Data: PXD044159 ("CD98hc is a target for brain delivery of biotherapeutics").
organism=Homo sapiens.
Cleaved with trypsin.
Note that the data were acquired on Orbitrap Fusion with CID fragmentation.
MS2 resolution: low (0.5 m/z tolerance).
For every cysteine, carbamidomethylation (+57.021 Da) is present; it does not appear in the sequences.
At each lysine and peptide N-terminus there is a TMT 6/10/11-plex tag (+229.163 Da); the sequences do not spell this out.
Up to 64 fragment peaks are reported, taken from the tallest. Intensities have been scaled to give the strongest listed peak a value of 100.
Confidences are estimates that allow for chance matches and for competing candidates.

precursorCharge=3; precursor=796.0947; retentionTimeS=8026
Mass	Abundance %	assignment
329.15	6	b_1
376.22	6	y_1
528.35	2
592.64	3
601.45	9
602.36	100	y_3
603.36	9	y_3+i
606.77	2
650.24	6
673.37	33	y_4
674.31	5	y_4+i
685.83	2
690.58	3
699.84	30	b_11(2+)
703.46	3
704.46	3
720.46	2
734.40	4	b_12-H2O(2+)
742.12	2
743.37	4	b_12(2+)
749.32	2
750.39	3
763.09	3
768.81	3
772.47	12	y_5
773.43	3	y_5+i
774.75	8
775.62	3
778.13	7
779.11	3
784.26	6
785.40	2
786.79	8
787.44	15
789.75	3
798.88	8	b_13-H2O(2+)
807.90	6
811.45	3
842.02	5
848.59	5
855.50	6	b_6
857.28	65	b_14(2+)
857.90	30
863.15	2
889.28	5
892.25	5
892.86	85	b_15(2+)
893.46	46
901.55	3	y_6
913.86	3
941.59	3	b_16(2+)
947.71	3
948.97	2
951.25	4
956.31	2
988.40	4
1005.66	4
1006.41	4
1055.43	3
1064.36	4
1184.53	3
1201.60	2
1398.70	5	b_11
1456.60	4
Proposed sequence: VPDTNVSLEDVSEVAPEK - high
Modifications: only the fixed ones
Monoisotopic mass: 2385.2681 Da
Error: -2.4 ppm
Protein: Reticulon-3 (RTN3, O95197)
Measured neutral mass: 2385.262 Da